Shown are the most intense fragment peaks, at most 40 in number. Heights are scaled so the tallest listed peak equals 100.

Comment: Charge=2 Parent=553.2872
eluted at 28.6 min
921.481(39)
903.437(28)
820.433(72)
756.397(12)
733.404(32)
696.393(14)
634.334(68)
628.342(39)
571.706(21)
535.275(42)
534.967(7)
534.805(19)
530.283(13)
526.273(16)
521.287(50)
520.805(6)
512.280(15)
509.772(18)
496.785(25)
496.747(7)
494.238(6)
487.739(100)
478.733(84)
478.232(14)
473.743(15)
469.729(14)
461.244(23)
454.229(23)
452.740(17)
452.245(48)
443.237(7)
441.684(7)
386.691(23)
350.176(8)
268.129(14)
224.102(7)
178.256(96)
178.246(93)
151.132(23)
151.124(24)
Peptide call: SPTSVRQM(+15.99)AL
Estimated confidence: high
Alternative assignments: n/a
Mods: oxidation on M8; Elemental formula: C45H80N14O16S; Mass error: +0.1 ppm; Explained intensity: 56%; Bond coverage: 9 of 9; Taxon: Homo sapiens; Observed mass: 1104.560 Da; Order not fixed by the main ion series: none
Fragment assignments: 487.739 b9++, 478.733 b9-H2O++, 820.433 y7, 634.334 y5, 521.287 parent-CH4SO++, 452.245 y8-H2O++, 921.481 y8, 628.342 b6, 733.404 y6, 903.437 b8, 454.229 b5-H2O, 461.244 y8++, 509.772 y9++, 268.129 b3-H2O, 478.232 y4, 756.397 b7, 350.176 y3

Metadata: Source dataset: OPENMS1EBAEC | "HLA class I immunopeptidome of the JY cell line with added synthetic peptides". In terms of species, the sample is from Homo sapiens. Conditions of this sample: strain: JY cell line. Protease: none. Fragmentation method: CID.